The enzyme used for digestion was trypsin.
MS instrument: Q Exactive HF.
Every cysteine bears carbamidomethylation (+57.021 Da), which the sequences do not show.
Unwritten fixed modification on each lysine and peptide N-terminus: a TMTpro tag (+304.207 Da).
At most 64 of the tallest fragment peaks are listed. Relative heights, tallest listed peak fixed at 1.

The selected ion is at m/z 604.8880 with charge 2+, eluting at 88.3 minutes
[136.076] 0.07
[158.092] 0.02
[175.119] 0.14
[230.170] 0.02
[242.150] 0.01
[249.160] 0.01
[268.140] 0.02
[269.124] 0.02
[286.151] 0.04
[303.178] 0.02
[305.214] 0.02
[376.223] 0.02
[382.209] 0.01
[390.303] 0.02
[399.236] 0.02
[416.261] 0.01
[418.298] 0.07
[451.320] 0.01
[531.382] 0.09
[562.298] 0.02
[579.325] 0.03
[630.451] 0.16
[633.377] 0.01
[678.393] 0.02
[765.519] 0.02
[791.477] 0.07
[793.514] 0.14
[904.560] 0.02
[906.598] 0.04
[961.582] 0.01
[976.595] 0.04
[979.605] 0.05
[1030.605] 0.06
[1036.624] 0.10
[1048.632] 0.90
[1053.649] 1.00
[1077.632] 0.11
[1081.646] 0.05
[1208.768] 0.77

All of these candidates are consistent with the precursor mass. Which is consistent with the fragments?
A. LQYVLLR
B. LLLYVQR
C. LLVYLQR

C, LLVYLQR. Matches among the b and y ions: 3 for A, 7 for B and 11 for C.

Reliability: firm, 99%
Interpreted peaks:
1208.768,parent
630.451,b3
793.514,b4
175.119,y1
531.382,b2
418.298,b1
791.477,y6
136.076,immonium Y
286.151,y2-17
906.598,b5
579.325,y4
678.393,y5
562.298,y4-17
390.303,a1
399.236,y3-17
305.214,cleaved tag
158.092,y1-17
765.519,a4
303.178,y2
376.223,internal-LVY
416.261,y3